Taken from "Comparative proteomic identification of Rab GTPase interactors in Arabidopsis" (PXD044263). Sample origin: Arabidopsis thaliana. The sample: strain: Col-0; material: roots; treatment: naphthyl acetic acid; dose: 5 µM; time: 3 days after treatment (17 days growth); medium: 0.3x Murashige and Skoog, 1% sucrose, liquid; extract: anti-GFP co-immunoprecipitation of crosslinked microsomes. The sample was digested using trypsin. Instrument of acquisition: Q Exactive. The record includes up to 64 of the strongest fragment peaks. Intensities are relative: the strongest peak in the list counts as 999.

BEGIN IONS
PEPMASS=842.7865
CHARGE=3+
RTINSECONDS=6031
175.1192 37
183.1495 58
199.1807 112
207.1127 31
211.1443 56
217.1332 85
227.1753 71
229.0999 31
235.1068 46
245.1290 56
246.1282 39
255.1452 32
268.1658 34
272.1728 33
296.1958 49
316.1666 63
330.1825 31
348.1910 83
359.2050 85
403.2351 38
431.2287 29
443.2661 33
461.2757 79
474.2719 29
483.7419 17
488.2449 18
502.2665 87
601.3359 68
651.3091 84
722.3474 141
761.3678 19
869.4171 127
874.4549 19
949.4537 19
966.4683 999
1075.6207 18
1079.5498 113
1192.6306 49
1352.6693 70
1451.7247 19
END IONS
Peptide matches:
  IISFLPLGYAVC[Carbamidomethyl]LLPFAYESPR 99%
Mods: carbamidomethylation on C12; Elemental formula: C122H184N26O30S; Theoretical neutral mass: 2525.3392 Da; Bonds covered: 14 of 21; Order not fixed by the main ion series: S3-F4, L5-A10
Fragment assignments: 966.47 = y8; 722.35 = y6; 869.42 = y7; 1079.55 = y9; 199.18 = a2; 502.27 = int PLGYA; 217.13 = int PF-CO; 359.21 = y3; 651.31 = y5; 348.19 = int ISF; 461.28 = b4; 227.18 = b2; 1352.67 = y11; 601.34 = int PLGYAV; 316.17 = int PFA; 183.15 = int LP-CO; 245.13 = int PF; 211.14 = int LP; 1192.63 = y10; 296.20 = b3-H2O; 235.11 = int SF; 175.12 = y1; 268.17 = int PLG; 443.27 = b4-H2O; 272.17 = y2; 255.15 = y2-NH3; 330.18 = int ISF-H2O; 207.11 = int SF-CO; 431.23 = int PLGY; 1451.72 = y12; 1075.62 = b10; 488.24 = y4; 483.74 = y8^2